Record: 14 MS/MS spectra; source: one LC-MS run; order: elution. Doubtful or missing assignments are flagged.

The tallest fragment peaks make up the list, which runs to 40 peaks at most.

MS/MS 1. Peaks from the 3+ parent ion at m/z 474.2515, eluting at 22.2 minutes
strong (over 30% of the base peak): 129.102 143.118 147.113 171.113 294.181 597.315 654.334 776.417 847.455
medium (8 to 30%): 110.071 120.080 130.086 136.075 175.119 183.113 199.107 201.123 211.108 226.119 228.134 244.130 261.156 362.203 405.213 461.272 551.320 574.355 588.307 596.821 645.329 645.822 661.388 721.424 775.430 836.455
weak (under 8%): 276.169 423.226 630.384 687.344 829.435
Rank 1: LNGGDKN[Deamidated]GIKEFK
Probability: 0.99
Mods: deamidation on N7 | Monoisotopic mass: 1419.7358 Da | Precursor error: -2.2 ppm | Cleavages seen: 8 of 12 | Observed mass: 1419.733 Da
Fragment matches:
* 147.113 = y1
* 294.181 = y2
* 423.226 = y3
* 551.320 = y4
* 721.424 = y6
* 836.455 = y7
* 597.315 = y11^2
* 654.334 = y12^2
* 228.134 = b2
* 129.102 = y1-H2O
* 130.086 = y1-NH3
* 276.169 = y2-H2O
* 405.213 = y3-H2O
* 588.307 = y11-H2O^2
* 645.329 = y12-H2O^2
* 645.822 = y12-NH3^2
* 211.108 = b2-NH3
* 143.118 = int. GI-CO
* 171.113 = int. GI
* 244.130 = int. DK
* 120.080 = Imm-F

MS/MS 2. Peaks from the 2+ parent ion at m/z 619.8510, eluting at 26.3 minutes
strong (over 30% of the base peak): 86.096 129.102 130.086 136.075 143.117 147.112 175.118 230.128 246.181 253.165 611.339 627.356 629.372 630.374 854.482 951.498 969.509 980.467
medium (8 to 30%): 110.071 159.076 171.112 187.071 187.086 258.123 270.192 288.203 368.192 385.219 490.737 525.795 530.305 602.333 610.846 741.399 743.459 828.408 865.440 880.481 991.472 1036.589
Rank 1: LRDLNPNAGLR
Probability: 0.99
Mods: none | Monoisotopic mass: 1237.6891 Da | Precursor error: -1.3 ppm | Cleavages seen: 7 of 10 | Observed mass: 1237.687 Da
Fragment matches:
* 175.118 = y1
* 288.203 = y2
* 530.305 = y5
* 627.356 = y6
* 741.399 = y7
* 854.482 = y8
* 969.509 = y9
* 270.192 = b2
* 385.219 = b3
* 951.498 = b9
* 253.165 = b2-NH3
* 368.192 = b3-NH3
* 610.846 = parent-H2O^2
* 611.339 = parent-NH3^2
* 86.096 = Imm-L/I

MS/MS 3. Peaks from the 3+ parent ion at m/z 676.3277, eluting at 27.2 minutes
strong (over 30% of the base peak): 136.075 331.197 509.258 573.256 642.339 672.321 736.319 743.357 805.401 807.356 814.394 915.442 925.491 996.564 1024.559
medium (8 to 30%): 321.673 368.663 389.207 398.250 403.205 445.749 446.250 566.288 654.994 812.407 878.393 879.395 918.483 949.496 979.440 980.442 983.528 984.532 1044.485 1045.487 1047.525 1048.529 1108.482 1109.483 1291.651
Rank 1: NFM[Oxidation]IEIGGEIVASGNSESR at M+1
Probability: 0.35
Could also be: anything else [0.65]
Observed mass: 2025.961 Da (M+1 peak)
Fragment matches:
* 736.319 = y7
* 368.663 = y7^2
* 807.356 = y8
* 878.393 = b8
* 879.395 = b8 iso1

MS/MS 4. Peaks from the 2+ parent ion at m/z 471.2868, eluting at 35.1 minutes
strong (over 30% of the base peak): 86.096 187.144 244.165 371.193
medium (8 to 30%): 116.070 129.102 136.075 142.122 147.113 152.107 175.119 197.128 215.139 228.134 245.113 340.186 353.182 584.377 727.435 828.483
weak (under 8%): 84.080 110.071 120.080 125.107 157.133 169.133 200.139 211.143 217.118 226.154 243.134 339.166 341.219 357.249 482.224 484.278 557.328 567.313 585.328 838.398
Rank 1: LTE[Methyl]INIPK
Probability: 0.90
Mods: methylation on E3 | Monoisotopic mass: 940.5593 Da | Precursor error: -0.3 ppm | Cleavages seen: 6 of 7 | Observed mass: 940.559 Da
Fragment matches:
* 147.113 = y1
* 244.165 = y2
* 357.249 = y3
* 584.377 = y5
* 727.435 = y6
* 828.483 = y7
* 215.139 = b2
* 585.328 = b5
* 129.102 = y1-H2O
* 226.154 = y2-H2O
* 197.128 = b2-H2O
* 340.186 = b3-H2O
* 567.313 = b5-H2O
* 187.144 = a2
* 557.328 = a5
* 200.139 = int. IN-CO
* 211.143 = int. IP
* 217.118 = int. TE[Methyl]-CO
* 228.134 = int. IN
* 245.113 = int. TE[Methyl]
* 341.219 = int. INI
* 353.182 = int. E[Methyl]IN-H2O
* 371.193 = int. E[Methyl]IN
* 484.278 = int. E[Methyl]INI
* 84.080 = Imm-K-NH3
* 86.096 = Imm-L/I

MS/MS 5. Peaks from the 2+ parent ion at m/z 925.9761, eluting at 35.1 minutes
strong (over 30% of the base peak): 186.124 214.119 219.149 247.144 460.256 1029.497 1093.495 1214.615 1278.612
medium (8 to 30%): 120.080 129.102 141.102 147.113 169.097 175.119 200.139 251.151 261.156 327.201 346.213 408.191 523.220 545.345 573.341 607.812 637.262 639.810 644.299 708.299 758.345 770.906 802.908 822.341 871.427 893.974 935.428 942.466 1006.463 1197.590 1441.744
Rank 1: FVVNIK[Carbamidomethyl]SALNANDM[Oxidation]NK
Probability: 0.90
Mods: carbamidomethylation on K6 and oxidation on M14 | Monoisotopic mass: 1849.9356 Da | Precursor error: +1.1 ppm | Cleavages seen: 14 of 15 | Observed mass: 1849.938 Da
Fragment matches:
* 147.113 = y1
* 261.156 = y2
* 408.191 = y3
* 523.220 = y4
* 637.262 = y5
* 708.299 = y6
* 822.341 = y7
* 935.428 = y8
* 1006.463 = y9
* 1093.495 = y10
* 1278.612 = y11
* 639.810 = y11^2
* 802.908 = y14^2
* 247.144 = b2
* 346.213 = b3
* 460.256 = b4
* 573.341 = b5
* 129.102 = y1-H2O
* 644.299 = y6-CH4SO
* 758.345 = y7-CH4SO
* 871.427 = y8-CH4SO
* 942.466 = y9-CH4SO
* 1029.497 = y10-CH4SO
* 1214.615 = y11-CH4SO
* 607.812 = y11-CH4SO^2
* 1441.744 = y13-CH4SO
* 770.906 = y14-CH4SO^2
* 219.149 = a2
* 545.345 = a5
* 893.974 = parent-CH4SO^2
* 186.124 = int. VN-CO
* 214.119 = int. VN
* 327.201 = int. VNI
* 120.080 = Imm-F

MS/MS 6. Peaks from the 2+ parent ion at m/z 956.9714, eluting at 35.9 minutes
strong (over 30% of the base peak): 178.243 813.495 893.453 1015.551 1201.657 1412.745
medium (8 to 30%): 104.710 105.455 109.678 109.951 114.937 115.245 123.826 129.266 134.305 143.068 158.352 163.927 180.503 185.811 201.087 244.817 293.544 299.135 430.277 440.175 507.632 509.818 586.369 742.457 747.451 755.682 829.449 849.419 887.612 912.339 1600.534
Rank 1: AEEGNPNSVSDAGVGVLAAR
Probability: 0.90
Mods: none | Monoisotopic mass: 1911.9286 Da | Precursor error: -0.2 ppm | Cleavages seen: 8 of 19 | Observed mass: 1911.928 Da
Fragment matches:
* 430.277 = y4
* 586.369 = y6
* 742.457 = y8
* 813.495 = y9
* 1015.551 = y11
* 1201.657 = y13
* 1412.745 = y15
* 201.087 = b2
* 299.135 = int. PNS

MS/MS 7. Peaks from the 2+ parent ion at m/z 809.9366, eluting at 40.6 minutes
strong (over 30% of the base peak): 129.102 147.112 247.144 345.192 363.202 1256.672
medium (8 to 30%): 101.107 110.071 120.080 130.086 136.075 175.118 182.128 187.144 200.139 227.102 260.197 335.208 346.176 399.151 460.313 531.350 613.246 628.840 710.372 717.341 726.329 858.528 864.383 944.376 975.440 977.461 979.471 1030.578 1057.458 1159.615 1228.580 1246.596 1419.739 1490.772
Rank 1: KAYPEGDAE[Methyl]IASLLK
Probability: 0.85
Could also be: anything else [0.15]
Mods: methylation on E9 | Monoisotopic mass: 1617.8614 Da | Precursor error: -1.7 ppm | Cleavages seen: 12 of 14 | Observed mass: 1617.859 Da
Fragment matches:
* 147.112 = y1
* 260.197 = y2
* 460.313 = y4
* 531.350 = y5
* 858.528 = y8
* 1030.578 = y10
* 1159.615 = y11
* 1256.672 = y12
* 628.840 = y12^2
* 1419.739 = y13
* 710.372 = y13^2
* 1490.772 = y14
* 200.139 = b2
* 363.202 = b3
* 975.440 = b9
* 1246.596 = b12
* 129.102 = y1-H2O
* 130.086 = y1-NH3
* 182.128 = b2-H2O
* 345.192 = b3-H2O
* 346.176 = b3-NH3
* 1228.580 = b12-H2O
* 101.107 = a1
* 335.208 = a3
* 227.102 = int. PE
* 399.151 = int. PEGD
* 613.246 = int. PEGDAE[Methyl]
* 136.075 = Imm-Y

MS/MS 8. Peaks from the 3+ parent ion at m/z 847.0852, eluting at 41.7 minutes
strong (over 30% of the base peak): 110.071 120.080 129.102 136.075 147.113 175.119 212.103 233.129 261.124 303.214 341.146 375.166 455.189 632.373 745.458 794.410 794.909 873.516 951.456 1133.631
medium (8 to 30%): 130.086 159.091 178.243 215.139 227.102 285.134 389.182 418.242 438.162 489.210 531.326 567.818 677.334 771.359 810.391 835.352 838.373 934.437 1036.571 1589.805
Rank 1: YPNYNSVIPEN[Deamidated]NPYQITIDRK
Probability: 0.50
Could also be: YPNYNSVIPENN[Deamidated]PYQITIDRK [0.40]
Observed mass: 2538.234 Da
Fragment matches for the first candidate:
* 147.113 = y1
* 303.214 = y2
* 418.242 = y3
* 531.326 = y4
* 632.373 = y5
* 745.458 = y6
* 873.516 = y7
* 1036.571 = y8
* 1133.631 = y9
* 794.909 = y13^2
* 261.124 = b2
* 375.166 = b3
* 838.373 = b7
* 951.456 = b8
* 129.102 = y1-H2O
* 130.086 = y1-NH3
* 934.437 = b8-NH3
* 233.129 = a2
* 212.103 = int. PN
* 215.139 = int. IT
* 227.102 = int. PE
* 389.182 = int. PYQ
* 489.210 = int. PNYN
* 136.075 = Imm-Y

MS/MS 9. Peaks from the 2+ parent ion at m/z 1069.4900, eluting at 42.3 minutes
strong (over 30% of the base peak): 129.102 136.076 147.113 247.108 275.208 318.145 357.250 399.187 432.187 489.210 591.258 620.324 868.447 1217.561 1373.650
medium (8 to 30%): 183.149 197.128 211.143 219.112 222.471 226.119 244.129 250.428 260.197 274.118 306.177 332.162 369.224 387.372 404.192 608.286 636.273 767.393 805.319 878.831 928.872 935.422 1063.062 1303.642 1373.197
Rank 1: [Delta:H(2)C(2)]-YGANGFEGVEGYTFTEDKK
Probability: 0.90
Mods: an acetaldehyde adduct on the N-terminus | Monoisotopic mass: 2136.9640 Da | Precursor error: +0.7 ppm | Cleavages seen: 12 of 18 | Observed mass: 2136.965 Da
Fragment matches:
* 147.113 = y1
* 275.208 = y2
* 620.324 = y5
* 767.393 = y6
* 868.447 = y7
* 1217.561 = y10
* 1373.650 = y12
* 247.108 = b2
* 318.145 = b3
* 432.187 = b4
* 489.210 = b5
* 636.273 = b6
* 129.102 = y1-H2O
* 805.319 = b8-NH3
* 219.112 = a2
* 404.192 = a4
* 608.286 = a6
* 244.129 = int. DK
* 136.076 = Imm-Y

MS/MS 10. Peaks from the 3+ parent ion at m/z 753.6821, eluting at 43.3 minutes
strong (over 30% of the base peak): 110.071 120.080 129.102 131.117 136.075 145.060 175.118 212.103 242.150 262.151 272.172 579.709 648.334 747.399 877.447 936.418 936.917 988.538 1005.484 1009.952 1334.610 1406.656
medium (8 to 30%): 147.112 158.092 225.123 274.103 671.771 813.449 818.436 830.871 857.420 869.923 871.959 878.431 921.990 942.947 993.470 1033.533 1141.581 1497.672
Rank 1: SGETEDTTIADIAVATNSGQIK + a calcium ion in place of two protons (+37.947 Da) (site open)
Probability: 0.40
Could also be: anything else [0.60]
Observed mass: 2258.024 Da
Fragment matches:
* 147.112 = y1
* 747.399 = y7
* 818.436 = y8
* 988.538 = y10
* 878.431 = y17^2
* 942.947 = y18^2
* 993.470 = y19^2
* 145.060 = b2
* 274.103 = b3
* 129.102 = y1-H2O

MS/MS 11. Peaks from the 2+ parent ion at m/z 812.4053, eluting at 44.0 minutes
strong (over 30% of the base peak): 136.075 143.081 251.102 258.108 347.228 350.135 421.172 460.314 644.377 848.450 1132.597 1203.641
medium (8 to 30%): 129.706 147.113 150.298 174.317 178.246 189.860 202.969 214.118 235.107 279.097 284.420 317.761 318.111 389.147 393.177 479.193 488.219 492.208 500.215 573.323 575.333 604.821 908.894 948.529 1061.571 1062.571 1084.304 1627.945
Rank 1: AADYAANVADW[Oxidation]ISLK
Probability: 0.70
Could also be: anything else [0.30]
Observed mass: 1622.796 Da
Fragment matches:
* 147.113 = y1
* 347.228 = y3
* 460.314 = y4
* 848.450 = y7
* 1061.571 = y9
* 1132.597 = y10
* 1203.641 = y11
* 143.081 = b2
* 258.108 = b3
* 421.172 = b4
* 492.208 = b5
* 644.377 = y5-H2O
* 393.177 = a4
* 214.118 = int. NV
* 235.107 = int. YA
* 251.102 = int. DY-CO
* 279.097 = int. DY
* 318.111 = int. DW[Oxidation]
* 350.135 = int. ADY
* 389.147 = int. ADW[Oxidation]
* 136.075 = Imm-Y

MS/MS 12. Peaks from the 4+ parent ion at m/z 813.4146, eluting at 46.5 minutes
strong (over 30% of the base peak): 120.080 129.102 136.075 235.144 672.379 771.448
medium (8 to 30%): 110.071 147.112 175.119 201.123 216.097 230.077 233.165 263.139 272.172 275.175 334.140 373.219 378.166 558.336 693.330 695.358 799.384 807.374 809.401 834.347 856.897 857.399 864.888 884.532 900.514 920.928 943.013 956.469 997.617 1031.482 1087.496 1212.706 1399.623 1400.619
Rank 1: YDTM[Oxidation]HGIFNGTIEADVEKSQLIVNGNVIR at M+1
Probability: 0.75
Could also be: YDTM[Oxidation]HGIFN[Deamidated]GTIEADVEKSQLIVNGNVIR [0.10]; YDTMH[Oxidation]GIFNGTIEADVEKSQLIVNGNVIR at M+1 [0.05]
Observed mass: 3249.629 Da (M+1 peak)
Fragment matches for the first candidate:
* 175.119 = y1
* 558.336 = y5
* 672.379 = y6
* 771.448 = y7
* 884.532 = y8
* 997.617 = y9
* 1212.706 = y11
* 834.347 = b7
* 216.097 = int. SQ
* 110.071 = Imm-H
* 120.080 = Imm-F
* 136.075 = Imm-Y

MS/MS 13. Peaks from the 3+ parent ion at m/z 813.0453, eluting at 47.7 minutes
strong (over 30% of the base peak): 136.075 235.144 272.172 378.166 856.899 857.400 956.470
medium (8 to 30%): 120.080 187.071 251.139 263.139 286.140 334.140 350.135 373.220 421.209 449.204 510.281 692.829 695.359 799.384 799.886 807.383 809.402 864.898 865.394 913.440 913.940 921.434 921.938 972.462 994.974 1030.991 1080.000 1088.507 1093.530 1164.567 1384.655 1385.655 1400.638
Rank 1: YVDAFIDGGVGYSHFNNAHTPR
Probability: 0.75
Could also be: anything else [0.25]
Observed mass: 2436.114 Da
Fragment matches:
* 272.172 = y2
* 373.220 = y3
* 510.281 = y4
* 695.359 = y6
* 809.402 = y7
* 956.470 = y8
* 1093.530 = y9
* 1400.638 = y12
* 807.383 = y15^2
* 864.898 = y16^2
* 921.434 = y17^2
* 994.974 = y18^2
* 263.139 = b2
* 378.166 = b3
* 449.204 = b4
* 235.144 = a2
* 421.209 = a4
* 187.071 = int. DA
* 286.140 = int. VDA
* 334.140 = int. DAF
* 120.080 = Imm-F
* 136.075 = Imm-Y
* 865.394 = y16^2 iso1
* 921.938 = y17^2 iso1

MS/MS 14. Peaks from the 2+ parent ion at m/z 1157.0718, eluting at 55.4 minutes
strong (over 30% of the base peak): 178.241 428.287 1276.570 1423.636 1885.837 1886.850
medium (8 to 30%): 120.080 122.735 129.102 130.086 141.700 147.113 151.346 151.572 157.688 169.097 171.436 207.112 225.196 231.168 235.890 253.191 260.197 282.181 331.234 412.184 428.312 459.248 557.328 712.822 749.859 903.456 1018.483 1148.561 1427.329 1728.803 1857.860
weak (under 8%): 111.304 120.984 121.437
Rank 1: [Delta:H(2)C(2)]-ILYDRTDDEEFVSFEPALK
Probability: 0.85
Could also be: anything else [0.15]
Mods: an acetaldehyde adduct on the N-terminus | Monoisotopic mass: 2312.1212 Da | Precursor error: +3.4 ppm | Cleavages seen: 10 of 18 | Observed mass: 2312.129 Da
Fragment matches:
* 147.113 = y1
* 260.197 = y2
* 331.234 = y3
* 428.287 = y4
* 557.328 = y5
* 253.191 = b2
* 903.456 = b7
* 1018.483 = b8
* 1276.570 = b10
* 1423.636 = b11
* 1885.837 = b15
* 129.102 = y1-H2O
* 130.086 = y1-NH3
* 225.196 = a2
* 1857.860 = a15
* 1148.561 = parent-NH3^2
* 169.097 = int. PA
* 282.181 = int. PAL
* 120.080 = Imm-F
* 1886.850 = b15 iso1

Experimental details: The analysed material came from Prevotella intermedia ATCC 25611 = DSM 20706. Conditions of this sample: strain: ATCC 25611; medium: brain-heart infusion and tryptic soy broth with hemin, vitamin K and cysteine; time: 24 h growth. Peptides were generated by digestion with trypsin. MS/MS acquired on Orbitrap Fusion Lumos.